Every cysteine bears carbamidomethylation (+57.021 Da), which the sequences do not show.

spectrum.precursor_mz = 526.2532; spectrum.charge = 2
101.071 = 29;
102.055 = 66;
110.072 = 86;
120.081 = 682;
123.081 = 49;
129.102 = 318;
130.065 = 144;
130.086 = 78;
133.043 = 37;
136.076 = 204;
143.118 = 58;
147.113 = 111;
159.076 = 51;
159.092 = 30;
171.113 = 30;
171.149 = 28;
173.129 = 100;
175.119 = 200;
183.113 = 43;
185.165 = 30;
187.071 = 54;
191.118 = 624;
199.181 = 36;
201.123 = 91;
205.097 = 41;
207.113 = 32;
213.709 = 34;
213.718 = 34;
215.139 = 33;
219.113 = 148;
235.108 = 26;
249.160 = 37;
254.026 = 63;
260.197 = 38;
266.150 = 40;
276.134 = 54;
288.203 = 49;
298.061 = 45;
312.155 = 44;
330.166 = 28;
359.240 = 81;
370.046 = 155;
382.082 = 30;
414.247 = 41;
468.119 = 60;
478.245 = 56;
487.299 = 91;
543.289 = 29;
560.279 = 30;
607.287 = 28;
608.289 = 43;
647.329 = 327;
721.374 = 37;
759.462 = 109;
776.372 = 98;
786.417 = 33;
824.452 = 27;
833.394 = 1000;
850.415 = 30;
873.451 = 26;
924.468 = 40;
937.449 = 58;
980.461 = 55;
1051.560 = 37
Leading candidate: AFGECQALR
Confidence: 0.99
Modified residues: only the fixed ones
Calculated monoisotopic mass: 1050.4917 Da
Precursor error: +0.2 ppm
Explained intensity: 57%
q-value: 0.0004
Neutral mass: 1050.492 Da
Residues whose order the peaks leave open: none
Identified fragments: y(7) 833.394, Imm-F 120.081, a(2) 191.118, y(5) 647.329, y(1) 175.119, b(2) 219.113, y(6) 776.372, y(4) 487.299, y(3) 359.240, Imm-E 102.055, y(8) 980.461, b(3) 276.134, internal GE 187.071, internal GE-CO 159.076, y(2) 288.203, internal FG 205.097, Imm-C(cam) 133.043, Imm-Q 101.071

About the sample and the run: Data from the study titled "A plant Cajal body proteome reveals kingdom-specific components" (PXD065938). The sample was prepared from Nicotiana benthamiana. The sample: material: leaf; extract: streptavidin-enriched biotinylated proteins; treatment: biotin labelling; method: Q Exactive HF, top7; pooled peak list. The protease used was trypsin. Fragments with a clear isotope pattern were recalculated as singly charged ions.